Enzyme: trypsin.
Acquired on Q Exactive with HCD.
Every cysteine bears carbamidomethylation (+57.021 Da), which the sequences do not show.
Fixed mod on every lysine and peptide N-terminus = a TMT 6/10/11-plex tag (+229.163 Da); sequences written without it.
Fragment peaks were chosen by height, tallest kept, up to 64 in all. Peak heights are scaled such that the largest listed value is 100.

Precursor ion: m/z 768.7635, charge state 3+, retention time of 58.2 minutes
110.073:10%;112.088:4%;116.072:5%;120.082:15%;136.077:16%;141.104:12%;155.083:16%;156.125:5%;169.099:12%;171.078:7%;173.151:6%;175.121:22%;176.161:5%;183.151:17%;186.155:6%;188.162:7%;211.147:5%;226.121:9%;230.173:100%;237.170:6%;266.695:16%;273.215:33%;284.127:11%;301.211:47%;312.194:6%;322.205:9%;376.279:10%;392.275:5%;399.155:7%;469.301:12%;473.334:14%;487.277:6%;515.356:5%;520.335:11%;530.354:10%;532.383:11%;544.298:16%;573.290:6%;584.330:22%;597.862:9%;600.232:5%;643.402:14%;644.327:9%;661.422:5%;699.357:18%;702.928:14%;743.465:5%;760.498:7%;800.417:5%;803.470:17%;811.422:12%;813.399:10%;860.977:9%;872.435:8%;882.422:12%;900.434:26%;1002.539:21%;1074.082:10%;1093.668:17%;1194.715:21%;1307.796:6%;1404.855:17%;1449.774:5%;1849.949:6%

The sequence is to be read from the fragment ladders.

The precursor has m/z 768.7635 and charge 3+, which gives a neutral mass of 2303.269 Da.

y series, reading in from the C-terminus, initial value water plus a proton (19.018):
y1 175.121: +156.103 = R
y2 532.383: +357.262 = K(+229.16)
y3 661.422: +129.039 = E
y4 760.498: +99.076 = V
y 1093.668: +333.170 = an open gap
y 1194.715: +101.047 = T
y 1307.796: +113.081 = L/I
y 1404.855: +97.059 = P
Subtract the last y ion from the whole peptide (MH+): 899.42 = an open gap

Starting from a proton (1.007), the b series reads from the N-terminus:
b1 301.211: +300.204 = A with the terminal +229.16
b3 469.301: +168.090 = tentatively A + P, order unknown
b4 584.330: +115.029 = D
b5 699.357: +115.027 = D
b 813.399: +114.042 = possibly N, or G + G
b 900.434: +87.035 = S

These singly charged ions give only part of the sequence: A(168.090 Da)DD(114.042 Da)SPLT(333.170 Da)VEKR. Leu and Ile weigh the same, so both are written L.

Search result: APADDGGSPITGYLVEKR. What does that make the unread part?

168.090 Da is PA, whose residues add up to 168.090.
114.042 Da is GG, whose residues add up to 114.043.
333.170 Da is GYL, whose residues add up to 333.169.
Calculated mass 2303.253 Da; observed 2303.269 Da.

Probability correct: 99%
Fragment matches: 230.173 intact tag, 301.211 b1, 273.215 a1, 900.434 b8, 584.330 b4, 175.121 y1, 1002.539 y17++, 1194.715 y8, 699.357 b5, 803.470 y13++, 1404.855 y10, 183.151 int PI-CO, 1093.668 y7, 136.077 imm(Y), 266.695 y2++, 702.928 y10++, 169.099 int PA, 141.104 int PA-CO, 882.422 b8-H2O, 469.301 b3, 532.383 y2, 284.127 int PAD, 813.399 b7, 860.977 y14++, 597.862 y8++, 872.435 a8, 760.498 y4, 399.155 int PADD, 312.194 int PIT, 1307.796 y9, 661.422 y3, 211.147 int PI, 743.465 y4-NH3, 515.356 y2-NH3, 112.088 imm(R-NH3)